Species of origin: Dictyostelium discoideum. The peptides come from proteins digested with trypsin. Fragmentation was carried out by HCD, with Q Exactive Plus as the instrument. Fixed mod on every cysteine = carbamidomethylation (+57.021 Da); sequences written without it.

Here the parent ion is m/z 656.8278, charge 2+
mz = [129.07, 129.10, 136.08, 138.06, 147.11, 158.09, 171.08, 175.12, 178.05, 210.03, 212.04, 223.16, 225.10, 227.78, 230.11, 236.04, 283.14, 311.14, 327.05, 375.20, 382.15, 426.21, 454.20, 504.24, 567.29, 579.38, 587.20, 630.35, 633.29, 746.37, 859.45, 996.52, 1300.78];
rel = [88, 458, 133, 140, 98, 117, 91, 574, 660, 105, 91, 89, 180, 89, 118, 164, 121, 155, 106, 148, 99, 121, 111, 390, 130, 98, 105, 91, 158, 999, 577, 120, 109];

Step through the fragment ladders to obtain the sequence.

In neutral form, the 2+ precursor at m/z 656.8278 has a mass of 1311.641 Da.

The y series goes from the C-terminus, and its starting value is water plus a proton (19.018):
y1 175.12: +156.10 = R
y3 375.20: +200.08 = possibly A + E (order not shown)
y4 504.24: +129.04 = E
y5 633.29: +129.05 = E
y6 746.37: +113.08 = L/I
y7 859.45: +113.08 = L/I
y8 996.52: +137.07 = H
Intact peptide (MH+) less the final y ion: 316.13 = possibly C(+57.02) + R (order not shown)

b ladder from the N-terminus, baseline proton = 1.007:
b ion 129.07: +128.06 = possibly Q, or A + G (order not shown)
b ion 230.11: +101.04 = T
b ion 454.20: +224.09 = possibly H + S (order not shown)
b ion 567.29: +113.09 = L/I

Across the two ladders, b 230.11 to the complement of y 996.52: 87.03 = S

The steps fix [128.06 Da]TSHLLEE[200.08 Da]R, where a mass stands for residues that they leave open. Read L as L or I.

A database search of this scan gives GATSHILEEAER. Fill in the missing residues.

128.06: GA, 128.059 by calculation
200.08: AE, 200.080 by calculation
The peptide's calculated mass is 1311.642 Da.

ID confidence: 99%
Peak assignments:
y1 175.12
y3 375.20
y4 504.24
y5 633.29
y6 746.37
y7 859.45
y8 996.52
b2 129.07
b3 230.11
b5 454.20
b6 567.29
y1-NH3 158.09
a5 426.21
SH internal 225.10